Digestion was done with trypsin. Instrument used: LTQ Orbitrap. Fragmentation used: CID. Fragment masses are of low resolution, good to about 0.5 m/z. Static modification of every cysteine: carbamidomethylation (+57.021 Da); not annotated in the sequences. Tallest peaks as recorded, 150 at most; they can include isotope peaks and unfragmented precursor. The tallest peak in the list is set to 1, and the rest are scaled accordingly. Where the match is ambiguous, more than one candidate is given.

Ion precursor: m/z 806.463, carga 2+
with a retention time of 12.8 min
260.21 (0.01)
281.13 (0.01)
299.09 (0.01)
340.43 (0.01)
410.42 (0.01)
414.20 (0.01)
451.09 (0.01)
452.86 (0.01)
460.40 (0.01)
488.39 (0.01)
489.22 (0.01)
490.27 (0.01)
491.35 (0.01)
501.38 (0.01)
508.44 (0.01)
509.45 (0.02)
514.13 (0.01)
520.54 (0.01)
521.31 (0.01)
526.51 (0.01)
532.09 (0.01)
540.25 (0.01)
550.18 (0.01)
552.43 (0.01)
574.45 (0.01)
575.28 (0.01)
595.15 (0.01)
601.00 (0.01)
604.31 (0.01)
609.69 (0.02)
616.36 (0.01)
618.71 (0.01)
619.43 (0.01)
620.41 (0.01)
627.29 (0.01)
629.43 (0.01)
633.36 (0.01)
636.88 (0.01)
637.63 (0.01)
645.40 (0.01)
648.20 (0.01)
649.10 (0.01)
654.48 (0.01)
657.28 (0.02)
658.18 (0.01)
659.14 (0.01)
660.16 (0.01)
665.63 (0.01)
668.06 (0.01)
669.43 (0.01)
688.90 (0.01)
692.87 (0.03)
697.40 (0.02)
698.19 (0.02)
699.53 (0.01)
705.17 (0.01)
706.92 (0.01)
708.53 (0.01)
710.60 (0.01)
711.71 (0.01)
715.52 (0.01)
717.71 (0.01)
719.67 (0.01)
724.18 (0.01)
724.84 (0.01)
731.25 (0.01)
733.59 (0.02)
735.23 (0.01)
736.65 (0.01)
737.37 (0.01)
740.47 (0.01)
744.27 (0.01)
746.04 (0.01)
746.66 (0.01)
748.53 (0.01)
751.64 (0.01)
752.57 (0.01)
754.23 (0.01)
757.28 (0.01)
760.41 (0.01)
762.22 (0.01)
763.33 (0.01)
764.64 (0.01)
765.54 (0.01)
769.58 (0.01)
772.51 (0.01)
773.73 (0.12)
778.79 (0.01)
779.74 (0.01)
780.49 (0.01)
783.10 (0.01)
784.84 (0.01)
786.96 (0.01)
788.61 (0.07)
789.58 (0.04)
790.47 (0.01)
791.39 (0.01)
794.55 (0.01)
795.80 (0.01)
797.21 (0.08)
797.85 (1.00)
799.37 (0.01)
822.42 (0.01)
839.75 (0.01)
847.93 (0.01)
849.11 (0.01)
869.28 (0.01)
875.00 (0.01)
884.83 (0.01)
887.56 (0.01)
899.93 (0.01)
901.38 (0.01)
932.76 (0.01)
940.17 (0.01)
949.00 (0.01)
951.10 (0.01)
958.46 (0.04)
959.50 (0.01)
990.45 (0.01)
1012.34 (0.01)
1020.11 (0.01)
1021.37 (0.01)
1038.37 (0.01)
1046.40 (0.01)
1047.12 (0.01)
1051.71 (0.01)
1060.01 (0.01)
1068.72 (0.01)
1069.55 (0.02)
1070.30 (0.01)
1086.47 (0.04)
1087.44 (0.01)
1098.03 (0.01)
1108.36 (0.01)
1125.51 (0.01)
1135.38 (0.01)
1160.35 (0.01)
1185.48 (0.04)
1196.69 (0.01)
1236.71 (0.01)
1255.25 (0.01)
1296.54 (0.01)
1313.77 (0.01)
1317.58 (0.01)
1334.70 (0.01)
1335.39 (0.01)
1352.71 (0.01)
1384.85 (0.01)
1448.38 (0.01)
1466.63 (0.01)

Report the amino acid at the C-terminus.
That is lysine (K).

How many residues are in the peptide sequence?
It contains 15 residues.

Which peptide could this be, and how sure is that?
QVAKVQGQQANTVIK (99%)

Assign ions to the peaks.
[(657.28, "y12²⁺"), (692.87, "y13²⁺"), (773.73, "y7"), (797.85, "precursor-H2O²⁺"), (958.46, "y9"), (959.50, "y9+i"), (1086.47, "y10"), (1087.44, "y10+i"), (1185.48, "y11")]

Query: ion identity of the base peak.
The m/z 797.85 peak is precursor-H2O²⁺, meaning the whole peptide after loss of water.

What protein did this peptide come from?
Extracellular protein (lp_2809, F9URS2), residues 200 to 214.

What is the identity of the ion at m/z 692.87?
Ion: y13²⁺. m/z: 692.87. Corresponds to the last 13 residues (AKVQGQQANTVIK), charge 2+.

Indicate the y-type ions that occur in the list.
y7, y9, y10, y11, y12 and y13.